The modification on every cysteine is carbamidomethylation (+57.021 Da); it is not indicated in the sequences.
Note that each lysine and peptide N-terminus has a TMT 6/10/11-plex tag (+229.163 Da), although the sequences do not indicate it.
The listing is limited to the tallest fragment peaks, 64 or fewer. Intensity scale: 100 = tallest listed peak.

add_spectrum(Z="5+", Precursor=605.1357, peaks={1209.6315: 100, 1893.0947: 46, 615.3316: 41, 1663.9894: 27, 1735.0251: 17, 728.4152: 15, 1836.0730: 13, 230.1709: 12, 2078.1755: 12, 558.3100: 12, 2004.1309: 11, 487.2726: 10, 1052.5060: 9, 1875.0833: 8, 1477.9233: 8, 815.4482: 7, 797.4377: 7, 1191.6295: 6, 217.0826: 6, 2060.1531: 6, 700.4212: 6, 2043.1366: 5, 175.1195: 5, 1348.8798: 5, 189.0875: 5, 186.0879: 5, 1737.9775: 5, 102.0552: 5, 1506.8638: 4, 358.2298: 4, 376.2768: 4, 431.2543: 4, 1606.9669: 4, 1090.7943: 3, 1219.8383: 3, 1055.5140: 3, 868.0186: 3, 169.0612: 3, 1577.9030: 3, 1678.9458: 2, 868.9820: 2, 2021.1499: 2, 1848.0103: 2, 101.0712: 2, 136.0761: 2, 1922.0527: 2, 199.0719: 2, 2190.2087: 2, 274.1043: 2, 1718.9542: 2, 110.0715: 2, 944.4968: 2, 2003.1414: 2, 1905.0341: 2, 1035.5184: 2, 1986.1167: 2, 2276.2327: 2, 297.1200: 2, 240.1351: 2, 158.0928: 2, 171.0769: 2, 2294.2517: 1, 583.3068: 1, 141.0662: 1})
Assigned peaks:
immonium Q: 101.0712
immonium E: 102.0552
internal-GQ-CO: 158.0928
internal-GQ: 186.0879
internal-SE-CO: 189.0875
internal-SE-H2O: 199.0719
internal-SE: 217.0826
cleaved tag: 230.1709
internal-SEG: 274.1043
b1: 358.2298
y1: 376.2768
b2: 487.2726
b3: 558.3100
b4: 615.3316
a5: 700.4212
b5: 728.4152
b6-H2O: 797.4377
b6: 815.4482
y9 2+: 868.0186
b7: 944.4968
y3: 1090.7943
y4: 1219.8383
y5: 1348.8798
y6: 1477.9233
y7: 1606.9669
y8: 1663.9894
y9: 1735.0251
y10: 1836.0730
y11-H2O: 1875.0833
y11: 1893.0947
y12-H2O: 2003.1414
y12-NH3: 2004.1309
y12: 2021.1499
y13-H2O: 2060.1531
y13: 2078.1755
y14-NH3: 2190.2087
y15-H2O: 2276.2327
y15: 2294.2517
Proposed peptide: QEAGISEGQGTAGEEEEKKK
Chance of being right: 99%
PTMs: only the fixed ones | Monoisotopic mass: 3020.6437 Da | Error: -0.5 ppm | Matched intensity: 65% | Backbone bonds with an ion: 18 of 19 | From protein: Density-regulated protein (DENR, O43583) | Protein positions: 76-95

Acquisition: Sample source (organism): Homo sapiens. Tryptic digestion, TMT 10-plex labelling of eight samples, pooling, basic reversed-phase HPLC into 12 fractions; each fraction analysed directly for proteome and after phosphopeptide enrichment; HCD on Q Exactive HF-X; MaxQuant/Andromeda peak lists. Protein digestion was performed with trypsin. The data come from Q Exactive HF-X. Fragments with a clear isotope pattern were recalculated as singly charged ions.